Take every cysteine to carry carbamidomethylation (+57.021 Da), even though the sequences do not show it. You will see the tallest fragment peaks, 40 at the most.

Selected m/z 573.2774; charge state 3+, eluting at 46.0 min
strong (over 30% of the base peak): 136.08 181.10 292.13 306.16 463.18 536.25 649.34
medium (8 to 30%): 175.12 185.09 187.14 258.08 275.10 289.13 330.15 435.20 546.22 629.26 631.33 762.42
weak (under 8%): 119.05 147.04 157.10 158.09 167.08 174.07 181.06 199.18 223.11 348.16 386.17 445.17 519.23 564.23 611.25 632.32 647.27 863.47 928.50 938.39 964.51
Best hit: YQPSYDTTILTEMR
Posterior probability: 99%
Molecular formula: C75H116N18O26S
Calculated monoisotopic mass: 1716.8029 Da
Error: +4.4 ppm
Intensity explained: 80%
Protein's organism: Homo sapiens
Observed mass: 1716.810 Da
Marked peaks: imm(Y) 136.08 | PS-CO internal 157.10 | y1-NH3 158.09 | PS-H2O internal 167.08 | y1 175.12 | PS internal 185.09 | b2-NH3 275.10 | y2-NH3 289.13 | b2 292.13 | y2 306.16 | PSY-H2O internal 330.15 | PSY internal 348.16 | y3 435.20 | PSYD internal 463.18 | y4-NH3 519.23 | y4 536.25 | PSYDT internal 564.23 | y5-H2O 631.33 | y5 649.34 | y6 762.42 | y7 863.47 | b8-H2O 938.39 | y8 964.51

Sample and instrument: The analysed material came from Homo sapiens. Digestion was done with trypsin. The fragments were produced by HCD.